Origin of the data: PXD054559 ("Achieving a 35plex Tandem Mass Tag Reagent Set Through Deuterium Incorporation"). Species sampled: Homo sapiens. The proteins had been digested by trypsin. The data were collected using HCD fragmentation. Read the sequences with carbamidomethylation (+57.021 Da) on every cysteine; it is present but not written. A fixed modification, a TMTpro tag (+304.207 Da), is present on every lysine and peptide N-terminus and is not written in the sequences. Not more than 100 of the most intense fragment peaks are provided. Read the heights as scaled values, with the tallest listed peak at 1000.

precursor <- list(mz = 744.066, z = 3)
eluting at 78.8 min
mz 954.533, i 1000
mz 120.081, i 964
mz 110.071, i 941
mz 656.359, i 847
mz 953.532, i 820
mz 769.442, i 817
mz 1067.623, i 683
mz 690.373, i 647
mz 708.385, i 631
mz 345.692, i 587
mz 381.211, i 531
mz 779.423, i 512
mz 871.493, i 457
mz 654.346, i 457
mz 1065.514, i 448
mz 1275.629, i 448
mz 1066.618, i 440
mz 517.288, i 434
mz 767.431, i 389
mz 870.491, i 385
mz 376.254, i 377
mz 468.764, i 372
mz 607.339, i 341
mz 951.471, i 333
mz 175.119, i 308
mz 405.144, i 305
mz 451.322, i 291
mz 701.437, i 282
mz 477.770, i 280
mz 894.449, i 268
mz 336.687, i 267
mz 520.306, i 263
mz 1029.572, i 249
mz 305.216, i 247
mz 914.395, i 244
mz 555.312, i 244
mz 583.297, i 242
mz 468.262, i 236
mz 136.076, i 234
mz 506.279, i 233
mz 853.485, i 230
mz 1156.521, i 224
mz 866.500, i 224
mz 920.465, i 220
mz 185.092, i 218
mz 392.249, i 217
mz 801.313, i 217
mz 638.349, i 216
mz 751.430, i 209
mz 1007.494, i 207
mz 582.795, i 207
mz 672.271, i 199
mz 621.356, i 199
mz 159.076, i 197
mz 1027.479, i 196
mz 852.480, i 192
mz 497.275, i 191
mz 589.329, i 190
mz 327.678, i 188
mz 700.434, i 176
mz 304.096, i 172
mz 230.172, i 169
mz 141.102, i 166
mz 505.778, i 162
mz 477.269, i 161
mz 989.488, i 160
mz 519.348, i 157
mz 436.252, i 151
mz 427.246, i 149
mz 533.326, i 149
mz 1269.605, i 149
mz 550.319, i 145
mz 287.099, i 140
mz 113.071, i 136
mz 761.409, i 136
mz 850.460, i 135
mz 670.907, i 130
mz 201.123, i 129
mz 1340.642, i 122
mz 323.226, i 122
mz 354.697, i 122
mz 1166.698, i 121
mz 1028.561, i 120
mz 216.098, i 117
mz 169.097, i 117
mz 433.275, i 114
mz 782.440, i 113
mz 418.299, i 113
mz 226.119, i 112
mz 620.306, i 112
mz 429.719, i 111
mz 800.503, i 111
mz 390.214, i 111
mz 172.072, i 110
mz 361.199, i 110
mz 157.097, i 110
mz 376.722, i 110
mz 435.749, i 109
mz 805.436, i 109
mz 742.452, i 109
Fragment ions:
110.071 → immonium H
175.119 → y1
287.099 → DGN internal
305.216 → tag ion
327.678 → y5++
361.199 → y2
376.254 → b1
433.275 → b2
468.262 → y8-H2O++
477.269 → y8++
517.288 → y4
520.306 → b3
589.329 → b4-H2O
607.339 → b4
654.346 → y5
690.373 → b5-H2O
708.385 → b5
751.430 → a6
761.409 → b6-H2O
767.431 → y6
779.423 → b6
866.500 → y7
894.449 → b7
951.471 → b8
953.532 → y8
1065.514 → b9
1066.618 → y9
Matches:
1. AGSSTADGNVLSVLHGVWR	highly likely
Chemical formula: C91[13C]7H157N27[15N]2O30
Monoisotopic mass: 2229.1827 Da
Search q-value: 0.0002
Source protein: Mitochondrial S-adenosylmethionine carrier protein (SLC25A26, Q70HW3)
Position in protein: 212-230
Taxon: Homo sapiens
Stretches of unproven order: G16-V17